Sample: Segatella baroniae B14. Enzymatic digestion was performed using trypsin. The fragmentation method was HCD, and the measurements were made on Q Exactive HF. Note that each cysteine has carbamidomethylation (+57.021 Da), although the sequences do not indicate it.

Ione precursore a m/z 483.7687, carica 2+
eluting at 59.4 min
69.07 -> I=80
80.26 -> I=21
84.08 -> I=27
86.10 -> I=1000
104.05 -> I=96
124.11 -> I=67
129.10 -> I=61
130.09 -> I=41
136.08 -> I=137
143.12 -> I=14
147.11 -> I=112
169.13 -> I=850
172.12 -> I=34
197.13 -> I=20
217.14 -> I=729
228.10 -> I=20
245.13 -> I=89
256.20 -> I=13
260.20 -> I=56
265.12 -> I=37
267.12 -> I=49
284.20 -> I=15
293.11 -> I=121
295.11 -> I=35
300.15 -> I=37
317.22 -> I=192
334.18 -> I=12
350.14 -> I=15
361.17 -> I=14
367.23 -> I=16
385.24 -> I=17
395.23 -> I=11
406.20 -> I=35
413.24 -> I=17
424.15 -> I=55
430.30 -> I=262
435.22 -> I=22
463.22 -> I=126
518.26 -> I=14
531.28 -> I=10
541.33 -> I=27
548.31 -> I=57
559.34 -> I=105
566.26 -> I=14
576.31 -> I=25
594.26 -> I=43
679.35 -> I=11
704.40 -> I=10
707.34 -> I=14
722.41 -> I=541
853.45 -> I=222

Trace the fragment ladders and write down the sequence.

For the precursor at m/z 483.7687 in charge state 2+, the neutral mass is 965.523 Da.

The y ladder begins at 19.018 (water plus a proton) and is read from the C-terminus:
y1 147.11: +128.09 = K
y2 260.20: +113.09 = L/I
y3 317.22: +57.02 = G
y4 430.30: +113.08 = L/I
y5 559.34: +129.04 = E
y6 722.41: +163.07 = Y
y7 853.45: +131.04 = M
Last y -> MH+ (whole peptide): 113.08 = L/I

We read the b series from the N-terminus, starting from a proton (1.007):
b2 245.13: +244.12 = perhaps F + P, or L/I + M (order unknown)
b? 707.34: +462.21 = a stretch that the mass alone does not identify
From the last b ion up to MH+ less water: 241.18 = perhaps K + L/I (order unknown)

IMYELGIK, calculated mass 965.526 Da, is the peptide that was matched. The mass differences alone cannot distinguish L from I.

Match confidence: 99%
Ions assigned: 84.08 (imm K-17) | 86.10 (imm L/I) | 104.05 (imm M) | 129.10 (y1-18) | 130.09 (y1-17) | 136.08 (imm Y) | 147.11 (y1) | 217.14 (a2) | 245.13 (b2) | 260.20 (y2) | 265.12 (YE-28 internal) | 267.12 (MY-28 internal) | 284.20 (LGI internal) | 293.11 (YE internal) | 295.11 (MY internal) | 300.15 (ELG internal) | 317.22 (y3) | 406.20 (YEL internal) | 413.24 (ELGI internal) | 424.15 (MYE internal) | 430.30 (y4) | 463.22 (YELG internal) | 541.33 (y5-18) | 559.34 (y5) | 679.35 (a6) | 704.40 (y6-18) | 707.34 (b6) | 722.41 (y6) | 853.45 (y7)